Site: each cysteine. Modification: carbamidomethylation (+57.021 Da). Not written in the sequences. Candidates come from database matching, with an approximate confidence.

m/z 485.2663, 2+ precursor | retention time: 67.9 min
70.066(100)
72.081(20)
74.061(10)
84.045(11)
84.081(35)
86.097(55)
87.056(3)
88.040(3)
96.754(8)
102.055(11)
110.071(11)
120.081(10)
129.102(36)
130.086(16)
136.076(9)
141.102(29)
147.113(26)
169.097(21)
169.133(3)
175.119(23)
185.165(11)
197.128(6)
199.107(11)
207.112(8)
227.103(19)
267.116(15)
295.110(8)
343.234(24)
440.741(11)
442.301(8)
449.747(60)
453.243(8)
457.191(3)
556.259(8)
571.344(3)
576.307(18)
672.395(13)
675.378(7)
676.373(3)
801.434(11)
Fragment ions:
70.066  imm(P)
72.081  imm(V)
74.061  imm(T)
84.045  imm(E-H2O)
84.081  imm(K-NH3)
102.055  imm(E)
129.102  y1-H2O+
130.086  y1-NH3+
141.102  a2+
147.113  y1+
169.097  b2+
169.133  internal VP-CO
197.128  internal VP
199.107  internal PE-CO
227.103  internal PE
343.234  y3+
440.741  y8-H2O++
442.301  y4+
449.747  y8++
457.191  internal PETE
556.259  internal PETEV
571.344  y5+
672.395  y6+
801.434  y7+
Best candidate: APETEVPVK (prob. 0.99)
PTMs: none
Chemical formula: C43H72N10O15
Monoisotopic mass: 968.5179 Da
Error: +0.2 ppm
Observed mass: 968.518 Da

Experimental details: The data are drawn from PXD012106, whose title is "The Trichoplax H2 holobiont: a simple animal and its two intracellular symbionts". Sample organism: Trichoplax sp. H2. FASP digestion of pooled Trichoplax (10 or 30 animals), 0.8-3 ug peptide, nanoLC 75 cm C18 column with 460 min gradient, Q Exactive Plus. Recorded for this sample: material: whole animals. The peptides result from digestion with trypsin. Fragmented by HCD.